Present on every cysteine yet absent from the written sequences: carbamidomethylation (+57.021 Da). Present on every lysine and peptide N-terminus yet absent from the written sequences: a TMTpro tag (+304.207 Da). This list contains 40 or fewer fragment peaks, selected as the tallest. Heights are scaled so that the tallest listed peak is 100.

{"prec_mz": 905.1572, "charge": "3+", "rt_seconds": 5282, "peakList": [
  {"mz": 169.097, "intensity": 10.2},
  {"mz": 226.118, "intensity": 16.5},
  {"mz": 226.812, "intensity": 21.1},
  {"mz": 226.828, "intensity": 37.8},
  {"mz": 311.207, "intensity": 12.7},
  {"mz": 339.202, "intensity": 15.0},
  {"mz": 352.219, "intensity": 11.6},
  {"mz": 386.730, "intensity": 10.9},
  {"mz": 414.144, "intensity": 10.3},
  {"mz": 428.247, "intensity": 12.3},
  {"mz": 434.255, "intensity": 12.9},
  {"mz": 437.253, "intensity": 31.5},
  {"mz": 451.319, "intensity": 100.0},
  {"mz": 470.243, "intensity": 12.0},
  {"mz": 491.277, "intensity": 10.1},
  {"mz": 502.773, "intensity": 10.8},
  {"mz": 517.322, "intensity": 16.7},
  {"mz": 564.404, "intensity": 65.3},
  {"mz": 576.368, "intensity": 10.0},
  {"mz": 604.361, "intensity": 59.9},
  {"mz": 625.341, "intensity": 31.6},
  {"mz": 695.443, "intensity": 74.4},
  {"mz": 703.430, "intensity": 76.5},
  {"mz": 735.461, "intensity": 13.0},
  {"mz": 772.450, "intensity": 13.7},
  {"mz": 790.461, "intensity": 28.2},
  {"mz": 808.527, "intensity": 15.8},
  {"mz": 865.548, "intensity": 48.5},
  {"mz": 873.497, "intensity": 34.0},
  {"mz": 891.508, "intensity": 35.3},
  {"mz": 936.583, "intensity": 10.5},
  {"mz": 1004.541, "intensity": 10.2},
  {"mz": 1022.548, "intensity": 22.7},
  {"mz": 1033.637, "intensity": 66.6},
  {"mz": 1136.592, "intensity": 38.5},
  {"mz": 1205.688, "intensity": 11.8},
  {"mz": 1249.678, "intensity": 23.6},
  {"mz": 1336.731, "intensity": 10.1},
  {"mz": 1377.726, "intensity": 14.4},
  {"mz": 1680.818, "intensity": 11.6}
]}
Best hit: EGLVSTMNLQMGDPAGLMIK, very high, 99%
Modifications: only the fixed ones
Source protein: Uncharacterized protein (Bd1160, Q6MNS7)
Protein positions: 364-383
Precursor neutral mass: 2712.450 Da
Peaks accounted for: 169.10: int. PA; 226.12: int. PAG; 339.20: int. PAGL; 434.26: b(1); 451.32: y(1); 470.24: int. PAGLM; 491.28: b(2); 517.32: y(7)^2; 564.40: y(2); 576.37: a(3); 604.36: b(3); 695.44: y(3); 703.43: b(4); 772.45: b(5)-H2O; 790.46: b(5); 808.53: y(4); 865.55: y(5); 873.50: b(6)-H2O; 891.51: b(6); 936.58: y(6); 1004.54: b(7)-H2O; 1022.55: b(7); 1033.64: y(7); 1136.59: b(8); 1205.69: y(9); 1249.68: b(9); 1336.73: y(10); 1377.73: b(10); 1680.82: b(13)

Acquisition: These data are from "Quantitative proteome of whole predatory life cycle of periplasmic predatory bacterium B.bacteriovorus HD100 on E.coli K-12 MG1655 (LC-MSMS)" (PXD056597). Biological source: Bdellovibrio bacteriovorus HD100. Experimental condition: strain: HD100 and K-12 MG1655; material: cell pellet; genotype: wild type; medium: Ca/HEPES buffer. Peptides were produced with trypsin as the protease. The experiment used Orbitrap Fusion Lumos as its mass spectrometer.